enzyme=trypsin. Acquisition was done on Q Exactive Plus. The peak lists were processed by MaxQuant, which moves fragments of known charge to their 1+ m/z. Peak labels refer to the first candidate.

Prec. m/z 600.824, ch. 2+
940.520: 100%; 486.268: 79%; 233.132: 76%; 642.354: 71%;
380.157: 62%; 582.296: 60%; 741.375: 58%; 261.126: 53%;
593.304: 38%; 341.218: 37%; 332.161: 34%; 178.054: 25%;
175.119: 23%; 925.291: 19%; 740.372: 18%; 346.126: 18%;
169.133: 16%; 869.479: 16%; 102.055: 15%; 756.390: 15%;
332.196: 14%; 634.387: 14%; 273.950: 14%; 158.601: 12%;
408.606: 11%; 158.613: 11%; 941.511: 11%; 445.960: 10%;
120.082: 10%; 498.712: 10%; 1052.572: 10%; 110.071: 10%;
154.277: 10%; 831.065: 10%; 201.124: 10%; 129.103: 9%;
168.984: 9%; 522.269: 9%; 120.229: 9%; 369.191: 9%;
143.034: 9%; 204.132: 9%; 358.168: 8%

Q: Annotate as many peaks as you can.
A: {"175.119": "y1 +R", "642.354": "y5", "756.390": "y6 +N", "869.479": "y7 +I", "940.520": "y8 +A", "261.126": "b2 +M[+15.9949]I", "332.161": "b3 +A", "233.132": "a2", "102.055": "E immonium"}

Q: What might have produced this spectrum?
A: M[+15.9949]IAINPLQER (prob. 99%)

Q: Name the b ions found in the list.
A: b2 and b3.

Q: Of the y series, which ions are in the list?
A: y1, y5, y6, y7 and y8.

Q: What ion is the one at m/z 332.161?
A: mz=332.161; ion=b3; description=the first 3 residues (MIA), charge 1+